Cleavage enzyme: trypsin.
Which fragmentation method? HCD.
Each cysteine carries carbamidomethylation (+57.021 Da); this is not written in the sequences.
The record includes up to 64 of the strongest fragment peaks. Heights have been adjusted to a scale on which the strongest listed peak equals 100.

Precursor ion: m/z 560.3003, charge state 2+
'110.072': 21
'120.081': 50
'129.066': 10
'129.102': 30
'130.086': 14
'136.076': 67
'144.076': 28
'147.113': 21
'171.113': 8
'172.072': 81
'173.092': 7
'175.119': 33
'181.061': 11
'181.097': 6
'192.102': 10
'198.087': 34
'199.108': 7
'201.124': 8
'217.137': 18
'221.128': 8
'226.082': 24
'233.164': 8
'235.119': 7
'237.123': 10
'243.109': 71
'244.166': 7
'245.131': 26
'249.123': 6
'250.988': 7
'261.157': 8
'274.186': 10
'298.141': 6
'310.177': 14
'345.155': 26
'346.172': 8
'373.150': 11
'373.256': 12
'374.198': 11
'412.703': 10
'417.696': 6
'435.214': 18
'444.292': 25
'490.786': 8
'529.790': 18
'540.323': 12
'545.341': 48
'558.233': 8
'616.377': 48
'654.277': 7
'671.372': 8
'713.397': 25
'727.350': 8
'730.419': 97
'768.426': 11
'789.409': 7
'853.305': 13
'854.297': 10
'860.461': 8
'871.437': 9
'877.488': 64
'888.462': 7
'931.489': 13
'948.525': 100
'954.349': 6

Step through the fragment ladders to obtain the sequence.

The uncharged mass of the precursor at m/z 560.3003 (2+) is 1118.586 Da.

y series, reading in from the C-terminus, initial value water plus a proton (19.018):
y1 175.119: +156.101 = R
y2 274.186: +99.067 = V
y3 373.256: +99.070 = V
y4 444.292: +71.036 = A
y5 545.341: +101.049 = T
y6 616.377: +71.036 = A
y7 730.419: +114.042 = N
y8 877.488: +147.069 = F
y9 948.525: +71.037 = A
Last y ion to whole peptide (MH+): 171.07 = possibly G + N

b series, reading in from the N-terminus, initial value a proton (1.007):
b ion 172.072: +171.065 = possibly G + N
b ion 243.109: +71.037 = A

Sequence with mass gaps: {171.065}AFNATAVVR.

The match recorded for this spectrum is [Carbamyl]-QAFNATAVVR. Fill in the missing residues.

171.065 Da is [Carbamyl]-Q, whose residues add up to 171.064.
The whole peptide comes to 1118.583 Da, against 1118.586 measured.

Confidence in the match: near certain, 99%
Ion assignments: 120.081 (immonium F), 144.076 (a1), 171.113 (int AV), 172.072 (b1), 173.092 (int AT), 175.119 (y1), 226.082 (b2-NH3), 243.109 (b2), 274.186 (y2), 373.150 (b3-NH3), 373.256 (y3), 444.292 (y4), 545.341 (y5), 558.233 (b5-NH3), 616.377 (y6), 713.397 (y7-NH3), 730.419 (y7), 860.461 (y8-NH3), 877.488 (y8), 948.525 (y9)